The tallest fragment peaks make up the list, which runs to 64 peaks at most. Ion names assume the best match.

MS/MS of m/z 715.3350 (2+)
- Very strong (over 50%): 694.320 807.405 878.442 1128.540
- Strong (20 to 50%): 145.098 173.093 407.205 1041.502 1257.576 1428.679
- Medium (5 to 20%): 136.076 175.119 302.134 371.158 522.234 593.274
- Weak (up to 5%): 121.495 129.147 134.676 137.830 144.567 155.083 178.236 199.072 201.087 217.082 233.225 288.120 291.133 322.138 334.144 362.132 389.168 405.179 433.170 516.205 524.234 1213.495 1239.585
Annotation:
- 136.076: imm Y
- 145.098: a2
- 155.083: b2-H2O
- 173.093: b2
- 175.119: y1
- 199.072: ES-H2O internal
- 201.087: AE internal
- 217.082: ES internal
- 288.120: AES internal
- 302.134: b3
- 322.138: SYA internal
- 371.158: b4-H2O
- 389.168: b4
- 407.205: y3
- 522.234: y4
- 593.274: y5
- 694.320: y6
- 807.405: y7
- 878.442: y8
- 1041.502: y9
- 1128.540: y10
- 1239.585: y11-H2O
- 1257.576: y11
Leading candidate: TAESYALTADTMR (prob. 99%)
Modifications: none
Calculated monoisotopic mass: 1428.6555 Da
Share of listed intensity explained: 87%
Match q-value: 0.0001
Order taken from the database: T1-A2, T11-M12

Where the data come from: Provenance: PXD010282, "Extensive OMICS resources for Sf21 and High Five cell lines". Species in the dataset: Spodoptera frugiperda and Trichoplusia ni. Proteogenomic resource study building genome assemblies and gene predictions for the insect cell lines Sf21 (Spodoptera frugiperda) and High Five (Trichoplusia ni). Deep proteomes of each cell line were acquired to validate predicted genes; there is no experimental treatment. Enzyme used for proteolysis: trypsin. Processing: isotope clusters collapsed and converted to charge 1; other peaks left as measured.